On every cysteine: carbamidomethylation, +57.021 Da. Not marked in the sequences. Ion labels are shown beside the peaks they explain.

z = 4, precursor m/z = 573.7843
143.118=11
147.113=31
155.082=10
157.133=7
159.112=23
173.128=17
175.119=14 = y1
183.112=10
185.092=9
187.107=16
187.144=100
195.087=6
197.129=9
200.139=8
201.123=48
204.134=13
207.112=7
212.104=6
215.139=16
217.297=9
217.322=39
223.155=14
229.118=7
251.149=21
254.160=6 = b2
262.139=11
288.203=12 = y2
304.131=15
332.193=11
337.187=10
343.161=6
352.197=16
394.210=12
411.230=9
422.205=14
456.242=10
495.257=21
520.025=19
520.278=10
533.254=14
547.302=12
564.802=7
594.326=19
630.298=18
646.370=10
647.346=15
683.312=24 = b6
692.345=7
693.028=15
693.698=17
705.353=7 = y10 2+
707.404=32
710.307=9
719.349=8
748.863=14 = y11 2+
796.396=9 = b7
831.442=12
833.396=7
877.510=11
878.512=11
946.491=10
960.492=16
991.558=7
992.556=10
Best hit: RPQEDGISFEYHRYPELR
Reliability: 90%
Alternative assignments: -
Elemental formula: C102H150N30O31
Calculated mass: 2291.1083 Da
Explained intensity: 9%
Bonds covered: 6 of 17
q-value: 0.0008
Protein's organism: Bos taurus
Precursor neutral mass: 2291.108 Da
Residues the ladder does not order: R1-P2, Q3-G6, F9-E16
Likely also present: GPNGLLVYQGK, 2+, precursor 573.32. Ions: y1 147.113, b2 155.082, y2 204.134, y3 332.193, y4 495.257, y5 594.326, y6 707.404, y8 877.510, y9 991.558

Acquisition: This one is from Bos taurus. The digesting enzyme was trypsin. The spectra come from Q Exactive HF, and fragmentation was by HCD.